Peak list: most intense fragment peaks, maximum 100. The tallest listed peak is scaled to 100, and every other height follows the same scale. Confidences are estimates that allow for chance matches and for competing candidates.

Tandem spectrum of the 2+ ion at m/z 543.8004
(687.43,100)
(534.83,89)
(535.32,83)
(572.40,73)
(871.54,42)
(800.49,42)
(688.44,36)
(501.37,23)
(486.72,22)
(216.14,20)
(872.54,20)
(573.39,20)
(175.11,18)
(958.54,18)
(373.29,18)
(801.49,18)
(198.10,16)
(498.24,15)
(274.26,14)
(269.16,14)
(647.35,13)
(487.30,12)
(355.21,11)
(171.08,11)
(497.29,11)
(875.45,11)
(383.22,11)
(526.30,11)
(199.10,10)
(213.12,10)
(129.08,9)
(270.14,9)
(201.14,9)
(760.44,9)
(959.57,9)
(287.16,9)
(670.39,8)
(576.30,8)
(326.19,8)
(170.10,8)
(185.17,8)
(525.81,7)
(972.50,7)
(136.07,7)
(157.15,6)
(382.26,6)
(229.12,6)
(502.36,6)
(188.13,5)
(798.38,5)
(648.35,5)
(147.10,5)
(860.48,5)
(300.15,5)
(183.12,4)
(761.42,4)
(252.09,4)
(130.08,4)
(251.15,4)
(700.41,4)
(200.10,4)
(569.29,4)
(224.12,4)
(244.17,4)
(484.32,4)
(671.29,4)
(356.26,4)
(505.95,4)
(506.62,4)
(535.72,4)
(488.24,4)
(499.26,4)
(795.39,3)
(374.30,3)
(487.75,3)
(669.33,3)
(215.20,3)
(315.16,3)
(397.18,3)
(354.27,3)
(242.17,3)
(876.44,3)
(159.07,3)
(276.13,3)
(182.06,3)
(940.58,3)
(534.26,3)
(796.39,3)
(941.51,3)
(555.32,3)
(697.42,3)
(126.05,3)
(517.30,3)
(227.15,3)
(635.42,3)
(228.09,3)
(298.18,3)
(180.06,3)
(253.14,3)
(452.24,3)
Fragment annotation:
- y1 +R, 175.11
- y2 +V, 274.26
- y3 +V, 373.29
- y4 +Q, 501.37
- y5 +A, 572.40
- y6 +D, 687.43
- y7 +L, 800.49
- y8 +A, 871.54
- y9 +S, 958.54
- b2 +QS, 216.14
- b3 +A, 287.16
- y1-H2O, 157.15
- y3-H2O, 355.21
- y4-NH3, 484.32
- y5-NH3, 555.32
- y6-NH3, 670.39
- y9-H2O, 940.58
- b2-H2O, 198.10
- b3-H2O, 269.16
- b4-H2O, 382.26
- b4-NH3, 383.22
- b5-H2O, 497.29
- b5-NH3, 498.24
- b6-NH3, 569.29
- b7-NH3, 697.42
- b8-H2O, 795.39
- a2, 188.13
- a5, 487.30
- precursor-H2O²⁺, 534.83
- y3 iso1, 374.30
- b5-NH3 iso1, 499.26
- y4 iso1, 502.36
- y5 iso1, 573.39
- y6-NH3 iso1, 671.29
- y6 iso1, 688.44
- y7 iso1, 801.49
- y8 iso1, 872.54
- y9 iso1, 959.57
Peptide: QSALDAQVVR
Match probability: 99%
Runners-up: none found
PTMs: none
Explained intensity: 64%
Bonds covered: 9 of 9
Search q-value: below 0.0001
Source protein: NurA domain-containing protein (Nmar_1242, A9A1F9)
Residues: 130-139
Measured neutral mass: 1085.586 Da

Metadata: Species: Nitrosopumilus maritimus SCM1. Recorded for this sample: strain: SCM1; material: whole cells; medium: trace metal clean medium with 1 mM ammonia. The enzyme used for digestion was trypsin. Measurements were performed with Orbitrap Fusion as the instrument. Low-resolution MS/MS; allow 0.5 m/z on fragment masses.